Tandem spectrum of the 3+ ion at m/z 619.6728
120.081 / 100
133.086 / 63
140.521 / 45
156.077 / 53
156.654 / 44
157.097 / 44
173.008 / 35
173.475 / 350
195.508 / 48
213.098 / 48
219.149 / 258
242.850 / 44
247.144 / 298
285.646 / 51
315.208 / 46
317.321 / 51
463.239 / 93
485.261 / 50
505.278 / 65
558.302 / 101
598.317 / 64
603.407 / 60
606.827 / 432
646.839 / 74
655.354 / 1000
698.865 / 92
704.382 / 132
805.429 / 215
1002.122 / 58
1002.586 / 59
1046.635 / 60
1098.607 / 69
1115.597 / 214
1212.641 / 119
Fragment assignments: y13²⁺ 655.354 | y12²⁺ 606.827 | b2 247.144 | a2 219.149 | y8 805.429 | y11 1115.597 | y7 704.382 | y12 1212.641 | y11²⁺ 558.302 | imm. F 120.081 | y4 463.239 | y14²⁺ 698.865 | y13-NH3²⁺ 646.839 | internal-PPPNV 505.278 | y12-NH3²⁺ 598.317 | y1 156.077 | y2 213.098
Peptide call: FVITSPPPNVTGALHIGH, confident, 99%
Modified residues: none
Elemental formula: C86H133N23O23
Theoretical neutral mass: 1855.9945 Da
Matched intensity: 74%
Bond coverage: 10 of 17
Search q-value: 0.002
Protein match: Valine--tRNA ligase, mitochondrial (vrs1, B6JVM8)
Position in protein: 135-152
Observed mass: 1855.997 Da

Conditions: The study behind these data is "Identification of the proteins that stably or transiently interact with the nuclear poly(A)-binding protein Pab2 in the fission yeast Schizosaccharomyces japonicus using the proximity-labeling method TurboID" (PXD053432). The specimen is from Schizosaccharomyces japonicus. Experimental condition: material: vegetative cells; genotype: Pab2-TurboID fusion; treatment: bait: Pab2-TurboID proximity labeling; extract: streptavidin enrichment of biotinylated proteins. Digestion protease: trypsin. Instrument: Orbitrap Fusion; fragmentation: HCD.